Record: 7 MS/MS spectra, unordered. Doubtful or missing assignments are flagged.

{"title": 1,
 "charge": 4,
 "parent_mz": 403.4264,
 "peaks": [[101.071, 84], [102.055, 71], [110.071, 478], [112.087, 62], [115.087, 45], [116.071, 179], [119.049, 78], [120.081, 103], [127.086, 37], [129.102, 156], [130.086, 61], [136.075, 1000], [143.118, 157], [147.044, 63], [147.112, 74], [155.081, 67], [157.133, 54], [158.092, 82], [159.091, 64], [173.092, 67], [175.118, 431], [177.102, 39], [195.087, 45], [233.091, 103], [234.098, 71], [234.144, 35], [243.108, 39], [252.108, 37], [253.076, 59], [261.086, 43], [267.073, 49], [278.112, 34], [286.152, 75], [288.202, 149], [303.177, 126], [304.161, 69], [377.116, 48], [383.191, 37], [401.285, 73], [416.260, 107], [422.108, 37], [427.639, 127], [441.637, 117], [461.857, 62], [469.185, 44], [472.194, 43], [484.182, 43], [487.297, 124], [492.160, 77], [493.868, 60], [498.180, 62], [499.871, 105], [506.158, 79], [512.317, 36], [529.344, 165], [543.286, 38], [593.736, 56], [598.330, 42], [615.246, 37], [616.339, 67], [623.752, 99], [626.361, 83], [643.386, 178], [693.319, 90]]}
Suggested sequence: IGGHGGEYGEEALQR plus a calcium ion in place of two protons (+37.947 Da), site not determined (confidence 90%)
Peak annotations: y1 (175.12); y2 (303.18); y3 (416.26); y4 (487.30); y5 (616.34); y11^2 (623.75); y12^3 (461.86); y14^3 (499.87); b10^2 (498.18); y1-17 (158.09); y2-17 (286.15); y5-18 (598.33); a2 (143.12); int(GH) (195.09); int(GGH) (252.11); immonium Q (101.07); immonium E (102.06); immonium H (110.07); immonium R-17 (112.09); immonium Y (136.08)

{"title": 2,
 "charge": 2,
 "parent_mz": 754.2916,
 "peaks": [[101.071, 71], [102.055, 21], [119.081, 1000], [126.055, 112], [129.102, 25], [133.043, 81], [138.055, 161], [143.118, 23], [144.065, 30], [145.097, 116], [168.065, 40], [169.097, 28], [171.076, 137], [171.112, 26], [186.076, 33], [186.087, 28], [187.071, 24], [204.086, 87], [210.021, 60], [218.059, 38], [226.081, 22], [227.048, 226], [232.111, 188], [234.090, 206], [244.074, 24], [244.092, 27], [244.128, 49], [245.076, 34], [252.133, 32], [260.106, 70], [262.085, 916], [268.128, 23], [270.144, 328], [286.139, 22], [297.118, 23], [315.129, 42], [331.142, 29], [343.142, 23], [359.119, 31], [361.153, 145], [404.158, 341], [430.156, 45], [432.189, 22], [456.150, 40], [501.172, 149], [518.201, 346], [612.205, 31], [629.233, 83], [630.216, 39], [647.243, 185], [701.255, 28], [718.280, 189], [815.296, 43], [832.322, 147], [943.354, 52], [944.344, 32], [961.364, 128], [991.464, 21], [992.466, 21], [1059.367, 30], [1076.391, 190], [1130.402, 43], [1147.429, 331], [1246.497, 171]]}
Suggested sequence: TC(cam)VADENAENC(cam)D(-h2o)K (confidence 90%)
Peak annotations: y2 (244.13); y3 (404.16); y4 (518.20); y5 (647.24); y6 (718.28); y7 (832.32); y8 (961.36); y9 (1076.39); y10 (1147.43); y11 (1246.50); b2 (262.09); b3 (361.15); b4 (432.19); y1-18 (129.10); y4-17 (501.17); y5-18 (629.23); y5-17 (630.22); y6-17 (701.26); y7-17 (815.30); y8-18 (943.35); y8-17 (944.34); y9-17 (1059.37); y10-17 (1130.40); b2-18 (244.07); b3-18 (343.14); a2 (234.09); int(VA-28) (143.12); int(VA) (171.11); int(NA) (186.09); int(AD) (187.07); int(EN-18) (226.08); int(C(cam)V-28) (232.11); int(EN) (244.09); int(DE) (245.08); int(C(cam)V) (260.11); int(VAD) (286.14); int(ENA-18) (297.12); int(ENA) (315.13); int(C(cam)VA) (331.14); int(DEN) (359.12); int(ADEN) (430.16); immonium E (102.06); immonium C(cam) (133.04)

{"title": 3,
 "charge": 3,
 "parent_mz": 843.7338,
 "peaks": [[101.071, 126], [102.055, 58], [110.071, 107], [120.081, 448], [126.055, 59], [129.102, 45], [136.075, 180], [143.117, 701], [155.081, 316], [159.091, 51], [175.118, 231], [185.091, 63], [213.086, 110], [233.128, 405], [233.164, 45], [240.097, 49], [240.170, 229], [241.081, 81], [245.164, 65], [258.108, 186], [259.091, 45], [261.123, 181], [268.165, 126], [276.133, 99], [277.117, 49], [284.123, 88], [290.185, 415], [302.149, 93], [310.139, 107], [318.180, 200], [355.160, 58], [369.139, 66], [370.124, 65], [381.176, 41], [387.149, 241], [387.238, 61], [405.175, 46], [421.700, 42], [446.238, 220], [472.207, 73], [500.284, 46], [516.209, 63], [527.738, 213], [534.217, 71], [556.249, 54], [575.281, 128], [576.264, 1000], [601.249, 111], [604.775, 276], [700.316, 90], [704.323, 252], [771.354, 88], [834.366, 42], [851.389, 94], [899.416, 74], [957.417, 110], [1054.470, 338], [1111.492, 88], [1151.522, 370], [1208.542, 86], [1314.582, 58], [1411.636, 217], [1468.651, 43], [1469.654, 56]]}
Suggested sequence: unassigned

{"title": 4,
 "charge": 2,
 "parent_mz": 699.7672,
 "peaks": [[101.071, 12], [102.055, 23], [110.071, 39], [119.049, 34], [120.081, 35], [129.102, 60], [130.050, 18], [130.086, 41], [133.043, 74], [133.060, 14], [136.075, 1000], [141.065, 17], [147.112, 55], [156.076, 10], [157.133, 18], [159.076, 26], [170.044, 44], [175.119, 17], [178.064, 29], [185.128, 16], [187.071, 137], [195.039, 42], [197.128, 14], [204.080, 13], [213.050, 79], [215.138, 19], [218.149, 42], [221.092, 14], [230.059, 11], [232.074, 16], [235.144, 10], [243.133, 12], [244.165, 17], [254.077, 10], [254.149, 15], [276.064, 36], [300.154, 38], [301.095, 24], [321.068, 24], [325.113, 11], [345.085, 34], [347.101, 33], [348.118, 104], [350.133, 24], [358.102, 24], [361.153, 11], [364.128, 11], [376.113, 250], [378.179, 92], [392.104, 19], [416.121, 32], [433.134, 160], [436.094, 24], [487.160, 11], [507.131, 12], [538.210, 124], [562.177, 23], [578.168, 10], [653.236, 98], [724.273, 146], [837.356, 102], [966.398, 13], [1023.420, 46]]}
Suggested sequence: DN(-nh3)YGELADC(cam)C(cam)AK (confidence 75%)
Peak annotations: y1 (147.11); y2 (218.15); y3 (378.18); y4 (538.21); y5 (653.24); y6 (724.27); y7 (837.36); y8 (966.40); y9 (1023.42); b2 (213.05); b3 (376.11); b4 (433.13); b5 (562.18); y1-18 (129.10); y1-17 (130.09); y3-17 (361.15); b2-18 (195.04); b3-18 (358.10); a3 (348.12); int(LA-28) (157.13); int(GE-28) (159.08); int(LA) (185.13); int(GE) (187.07); int(C(cam)A-28) (204.08); int(EL-28) (215.14); int(YG) (221.09); int(C(cam)A) (232.07); int(EL) (243.13); int(DC(cam)) (276.06); int(GEL) (300.15); int(C(cam)C(cam)) (321.07); int(ADC(cam)) (347.10); int(YGE) (350.13); int(C(cam)C(cam)A) (392.10); int(DC(cam)C(cam)) (436.09); int(ADC(cam)C(cam)) (507.13); immonium E (102.06); immonium C(cam) (133.04); immonium Y (136.08)

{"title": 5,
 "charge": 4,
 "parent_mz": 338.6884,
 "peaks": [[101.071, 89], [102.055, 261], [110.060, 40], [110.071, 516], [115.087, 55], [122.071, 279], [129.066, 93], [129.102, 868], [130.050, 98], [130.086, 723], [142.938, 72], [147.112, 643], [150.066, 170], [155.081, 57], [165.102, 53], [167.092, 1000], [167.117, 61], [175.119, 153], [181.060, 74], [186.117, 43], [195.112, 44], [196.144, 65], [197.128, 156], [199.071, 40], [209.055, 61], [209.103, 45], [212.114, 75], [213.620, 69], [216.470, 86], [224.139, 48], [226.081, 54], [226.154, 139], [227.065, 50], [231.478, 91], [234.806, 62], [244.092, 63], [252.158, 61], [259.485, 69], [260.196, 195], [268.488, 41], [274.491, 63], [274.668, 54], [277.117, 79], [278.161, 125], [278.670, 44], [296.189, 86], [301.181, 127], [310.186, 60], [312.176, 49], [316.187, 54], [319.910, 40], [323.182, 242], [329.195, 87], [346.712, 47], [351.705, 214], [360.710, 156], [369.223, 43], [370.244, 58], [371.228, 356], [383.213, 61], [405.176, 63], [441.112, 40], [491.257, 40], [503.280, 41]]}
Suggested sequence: (cam)-HKPKATEDQLK (confidence 45%); H(cam)KPKATEDQLK (confidence 20%); HK(cam)PKATEDQLK (confidence 5%)
Peak annotations (top candidate): y1 (147.11); y2 (260.20); y4 (503.28); b2 (323.18); b4^2 (274.67); b5^2 (310.19); b6^2 (360.71); y1-18 (129.10); y1-17 (130.09); y3-18 (370.24); y3-17 (371.23); y3-17^2 (186.12); b5-18^2 (301.18); b6-18^2 (351.71); a1 (167.09); int(KP) (226.15); int(DQ) (244.09); immonium Q (101.07); immonium E (102.06); immonium H (110.07)

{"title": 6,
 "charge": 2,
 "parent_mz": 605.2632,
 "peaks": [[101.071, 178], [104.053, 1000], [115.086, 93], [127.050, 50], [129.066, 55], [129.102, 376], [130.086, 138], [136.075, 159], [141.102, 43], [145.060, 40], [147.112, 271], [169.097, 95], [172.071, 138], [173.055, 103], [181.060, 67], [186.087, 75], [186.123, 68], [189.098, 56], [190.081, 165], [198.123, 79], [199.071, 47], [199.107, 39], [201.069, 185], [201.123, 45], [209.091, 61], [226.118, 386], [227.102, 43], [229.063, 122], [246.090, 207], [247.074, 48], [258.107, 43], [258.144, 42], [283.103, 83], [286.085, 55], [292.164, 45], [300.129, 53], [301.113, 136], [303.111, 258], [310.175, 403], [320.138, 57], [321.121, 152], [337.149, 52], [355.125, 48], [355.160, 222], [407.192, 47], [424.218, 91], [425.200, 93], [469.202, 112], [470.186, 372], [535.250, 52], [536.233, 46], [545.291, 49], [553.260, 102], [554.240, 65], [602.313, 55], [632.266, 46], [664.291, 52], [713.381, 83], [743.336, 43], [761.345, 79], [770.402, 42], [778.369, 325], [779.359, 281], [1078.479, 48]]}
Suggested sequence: MNGQ(deam)PQENYK (confidence 40%); MNGQPQEN(deam)YK (confidence 25%); MNGQPQ(deam)ENYK (confidence 25%); MN(deam)GQPQENYK (confidence 5%)
Peak annotations (top candidate): y1 (147.11); y2 (310.18); y3 (424.22); y4 (553.26); y6 (778.37); y9 (1078.48); b2 (246.09); b3 (303.11); y1-18 (129.10); y1-17 (130.09); y2-18 (292.16); y3-17 (407.19); y4-18 (535.25); y4-17 (536.23); y5-17 (664.29); y6-17 (761.35); b2-17 (229.06); b3-17 (286.09); int(NG) (172.07); int(PQ-28) (198.12); int(Q(deam)P-28) (199.11); int(PQ) (226.12); int(Q(deam)P) (227.10); int(QE) (258.11); int(NGQ(deam)) (301.11); int(Q(deam)PQ) (355.16); int(PQEN) (469.20); int(PQENY) (632.27); immonium Q (101.07); immonium M (104.05); immonium Y (136.08)

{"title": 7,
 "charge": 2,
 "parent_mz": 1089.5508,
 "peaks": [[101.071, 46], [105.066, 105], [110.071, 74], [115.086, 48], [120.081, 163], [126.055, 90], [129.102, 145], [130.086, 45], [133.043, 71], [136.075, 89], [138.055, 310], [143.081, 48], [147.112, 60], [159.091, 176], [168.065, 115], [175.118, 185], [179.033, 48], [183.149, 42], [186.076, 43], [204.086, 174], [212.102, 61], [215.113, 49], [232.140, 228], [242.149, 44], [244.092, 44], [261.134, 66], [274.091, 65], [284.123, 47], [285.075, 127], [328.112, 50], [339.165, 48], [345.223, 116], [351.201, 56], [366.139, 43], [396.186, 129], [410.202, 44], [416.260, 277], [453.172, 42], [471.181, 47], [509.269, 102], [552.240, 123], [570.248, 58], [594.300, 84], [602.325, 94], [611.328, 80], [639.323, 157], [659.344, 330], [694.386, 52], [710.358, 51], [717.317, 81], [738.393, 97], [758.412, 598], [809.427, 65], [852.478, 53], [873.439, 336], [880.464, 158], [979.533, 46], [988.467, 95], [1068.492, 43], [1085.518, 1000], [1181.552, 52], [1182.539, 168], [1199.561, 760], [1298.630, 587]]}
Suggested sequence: AAVN(-nh3)GLWGKVNPDDVGGEALGR (confidence 75%)
Peak annotations: y1 (175.12); y2 (232.14); y3 (345.22); y4 (416.26); y6 (602.33); y7 (659.34); y8 (758.41); y9 (873.44); y10 (988.47); y11 (1085.52); y12 (1199.56); y13 (1298.63); b2 (143.08); b3 (242.15); b4 (339.17); b5 (396.19); b6 (509.27); b9 (880.46); b10 (979.53); y2-17 (215.11); y11-17 (1068.49); y12-18 (1181.55); y12-17 (1182.54); a2 (115.09); int(NP) (212.10); int(GGE) (244.09); int(PDD) (328.11); immonium W (159.09)

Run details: Source organism: Rattus norvegicus. Protease used: trypsin.